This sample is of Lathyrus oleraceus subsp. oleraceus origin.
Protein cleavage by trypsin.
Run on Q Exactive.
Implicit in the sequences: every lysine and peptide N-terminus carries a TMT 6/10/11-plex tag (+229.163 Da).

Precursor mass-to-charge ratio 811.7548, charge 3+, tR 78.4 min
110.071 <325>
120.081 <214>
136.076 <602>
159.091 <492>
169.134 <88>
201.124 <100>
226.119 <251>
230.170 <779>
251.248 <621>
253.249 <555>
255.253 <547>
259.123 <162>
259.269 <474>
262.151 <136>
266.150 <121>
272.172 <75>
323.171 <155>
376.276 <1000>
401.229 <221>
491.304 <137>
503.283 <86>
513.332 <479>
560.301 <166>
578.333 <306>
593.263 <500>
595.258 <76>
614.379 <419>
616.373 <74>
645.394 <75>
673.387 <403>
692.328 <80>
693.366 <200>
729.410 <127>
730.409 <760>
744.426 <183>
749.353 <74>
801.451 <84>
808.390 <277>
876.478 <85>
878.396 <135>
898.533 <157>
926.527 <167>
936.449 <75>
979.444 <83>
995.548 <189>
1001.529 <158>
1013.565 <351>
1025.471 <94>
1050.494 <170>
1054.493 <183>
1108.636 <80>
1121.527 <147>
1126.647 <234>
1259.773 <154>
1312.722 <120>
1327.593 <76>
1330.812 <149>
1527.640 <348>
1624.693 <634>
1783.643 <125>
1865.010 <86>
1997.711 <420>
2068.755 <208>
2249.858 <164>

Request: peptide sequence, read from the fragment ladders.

The precursor, m/z 811.7548 with charge state 3+, has neutral mass 2432.243 Da.

y series, C-terminal end first, starting from the mass of water plus a proton (19.018):
y1 376.276: +357.258 = K(+229.16)
y2 491.304: +115.028 = D
y3 578.333: +87.029 = S
y4 693.366: +115.033 = D
y5 808.390: +115.024 = D
y6 936.449: +128.059 = Q
y7 1050.494: +114.045 = N
y8 1121.527: +71.033 = A
Step from the last y ion to MH+: 1311.72 = an unassigned stretch

b series read N-terminus first; origin at a proton (1.007):
b2 503.283: +502.276 = tentatively S + W, after taking off the terminal +229.16, order unknown
b3 560.301: +57.018 = G
b4 673.387: +113.086 = L/I
b5 730.409: +57.022 = G
b7 926.527: +196.118 = tentatively P + V, order unknown
b8 1013.565: +87.038 = S
b9 1126.647: +113.082 = L/I
b10 1312.722: +186.075 = W

From these steps alone: [502.276 Da]GLG[196.118 Da]SLWANQDDSDK. L is written for L/I.

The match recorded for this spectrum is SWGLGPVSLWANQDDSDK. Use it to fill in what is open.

- [+229.1629]-SW: calculated 502.274, observed 502.276
- PV: calculated 196.121, observed 196.118
The peptide's calculated mass is 2432.238 Da.

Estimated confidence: 0.99
Marked peaks: 159.091 = immonium W, 230.170 = intact tag, 376.276 = y1, 491.304 = y2, 503.283 = b2, 560.301 = b3, 578.333 = y3, 645.394 = a4, 673.387 = b4, 693.366 = y4, 730.409 = b5, 808.390 = y5, 898.533 = a7, 926.527 = b7, 936.449 = y6, 995.548 = b8-H2O, 1013.565 = b8, 1050.494 = y7, 1108.636 = b9-H2O, 1121.527 = y8, 1126.647 = b9, 1312.722 = b10